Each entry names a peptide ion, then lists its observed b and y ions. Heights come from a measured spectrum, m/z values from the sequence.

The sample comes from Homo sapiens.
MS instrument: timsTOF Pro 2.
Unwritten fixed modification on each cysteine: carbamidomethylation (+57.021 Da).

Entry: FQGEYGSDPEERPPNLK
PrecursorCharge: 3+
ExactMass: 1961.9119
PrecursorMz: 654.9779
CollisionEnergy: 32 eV
mass: [276.134, 462.198, 540.296, 568.345, 597.809, 625.262, 669.836, 724.446, 751.368, 815.889, 844.400, 853.489, 982.532, 1079.584, 1194.611, 1338.665]
I: [47, 38, 100, 58, 49, 56, 47, 33, 18, 61, 55, 55, 50, 20, 63, 38]
ann: ["b2", "b4", "y9^2", "y5", "y10^2", "b5", "y12^2", "y6", "y13^2", "y14^2", "y15^2", "y7", "y8", "y9", "y10", "y12"]

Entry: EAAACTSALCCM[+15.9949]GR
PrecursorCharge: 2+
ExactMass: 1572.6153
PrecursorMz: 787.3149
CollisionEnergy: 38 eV
mass: [272.124, 379.176, 503.192, 539.206, 699.237, 762.309, 812.321, 883.358, 970.390, 1071.438, 1195.454, 1231.469]
I: [58, 100, 33, 37, 81, 46, 52, 64, 47, 72, 21, 56]
ann: ["b3", "y3", "b5", "y4", "y5", "b8", "y6", "y7", "y8", "y9", "b11", "y10"]

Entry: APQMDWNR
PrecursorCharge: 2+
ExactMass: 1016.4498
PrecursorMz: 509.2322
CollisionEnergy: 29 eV
mass: [428.196, 475.241, 543.223, 590.268, 721.309, 849.367, 946.420]
I: [2, 19, 22, 58, 100, 56, 17]
ann: ["b4", "y3", "b5", "y4", "y5", "y6", "y7"]

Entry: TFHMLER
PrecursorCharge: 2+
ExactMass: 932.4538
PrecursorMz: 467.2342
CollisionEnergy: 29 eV
mass: [175.119, 304.162, 386.182, 417.246, 517.223, 548.286, 630.307, 685.345, 832.413]
I: [22, 23, 3, 47, 11, 100, 20, 49, 17]
ann: ["y1", "y2", "b3", "y3", "b4", "y4", "b5", "y5", "y6"]

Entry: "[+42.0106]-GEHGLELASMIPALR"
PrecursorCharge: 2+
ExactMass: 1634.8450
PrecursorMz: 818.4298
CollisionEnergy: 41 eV
mass: [288.203, 359.240, 366.141, 423.162, 456.293, 536.246, 569.377, 665.289, 700.417, 778.373, 787.449, 849.410, 858.487, 936.442, 971.571, 1067.483, 1100.613, 1180.567, 1213.697, 1270.719, 1407.778]
I: [52, 46, 65, 70, 6, 88, 57, 100, 51, 93, 31, 65, 89, 37, 62, 39, 77, 58, 30, 47, 21]
ann: ["y2", "y3", "b3", "b4", "y4", "b5", "y5", "b6", "y6", "b7", "y7", "b8", "y8", "b9", "y9", "b10", "y10", "b11", "y11", "y12", "y13"]

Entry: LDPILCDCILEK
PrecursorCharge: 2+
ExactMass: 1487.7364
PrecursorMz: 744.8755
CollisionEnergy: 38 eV
mass: [276.155, 326.171, 389.239, 439.255, 502.324, 662.354, 712.370, 777.381, 937.412, 1050.496, 1163.580, 1260.633]
I: [14, 100, 45, 61, 5, 57, 25, 80, 53, 45, 29, 28]
ann: ["y2", "b3", "y3", "b4", "y4", "y5", "b6", "y6", "y7", "y8", "y9", "y10"]

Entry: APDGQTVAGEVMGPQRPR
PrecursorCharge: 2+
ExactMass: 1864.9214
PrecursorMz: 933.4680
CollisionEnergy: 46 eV
mass: [469.204, 570.252, 669.320, 710.406, 797.379, 926.421, 1126.579, 1197.616]
I: [100, 66, 82, 49, 22, 32, 66, 26]
ann: ["b5", "b6", "b7", "y6", "b9", "b10", "y10", "y11"]

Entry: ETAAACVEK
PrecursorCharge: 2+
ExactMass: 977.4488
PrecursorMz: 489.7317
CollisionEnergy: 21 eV
mass: [276.155, 535.254, 606.292, 677.329, 748.366]
I: [44, 100, 44, 83, 43]
ann: ["y2", "y4", "y5", "y6", "y7"]

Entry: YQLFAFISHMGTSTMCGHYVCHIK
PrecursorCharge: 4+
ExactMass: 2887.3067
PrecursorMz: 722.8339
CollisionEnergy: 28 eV
mass: [260.197, 292.129, 405.213, 507.253, 552.282, 587.268, 623.319, 656.355, 770.387, 797.352, 825.863, 959.913, 1003.429, 1107.562, 1169.023, 1242.558]
I: [93, 77, 100, 75, 37, 33, 42, 75, 33, 35, 43, 21, 50, 43, 41, 41]
ann: ["y2", "b2", "b3", "y8^2", "b4", "y9^2", "b5", "y5", "b6", "y13^2", "y14^2", "y16^2", "y17^2", "b9", "y20^2", "y21^2"]

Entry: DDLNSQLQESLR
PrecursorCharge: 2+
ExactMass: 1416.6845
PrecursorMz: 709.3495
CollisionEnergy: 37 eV
mass: [288.203, 375.235, 458.188, 504.278, 545.220, 632.336, 745.420, 786.363, 873.479, 960.511, 1074.554]
I: [42, 74, 49, 40, 73, 28, 100, 37, 46, 91, 12]
ann: ["y2", "y3", "b4", "y4", "b5", "y5", "y6", "b7", "y7", "y8", "y9"]

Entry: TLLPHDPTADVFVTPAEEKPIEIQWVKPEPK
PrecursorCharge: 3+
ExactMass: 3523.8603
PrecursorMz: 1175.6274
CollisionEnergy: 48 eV
mass: [328.223, 425.276, 470.261, 562.335, 598.356, 654.335, 677.362, 697.424, 703.869, 754.393, 796.464, 875.462, 883.504, 902.959, 1009.552, 1011.562, 1031.528, 1061.526, 1080.055, 1109.609, 1124.646, 1160.595, 1232.678, 1307.663, 1366.773, 1376.234, 1406.731, 1414.729, 1463.826, 1482.274, 1507.779, 1599.329]
I: [45, 28, 67, 59, 58, 74, 100, 29, 62, 64, 70, 38, 29, 60, 63, 40, 68, 78, 51, 80, 30, 27, 46, 41, 41, 35, 33, 32, 47, 40, 20, 48]
ann: ["b3", "b4", "y4", "b5", "y5", "b12^2", "b6", "y6", "b13^2", "b14^2", "y13^2", "b8", "y7", "b17^2", "y17^2", "y8", "b19^2", "b10", "b20^2", "y19^2", "y9", "b11", "y21^2", "b12", "y11", "y24^2", "b13", "b25^2", "y12", "y26^2", "b14", "y28^2"]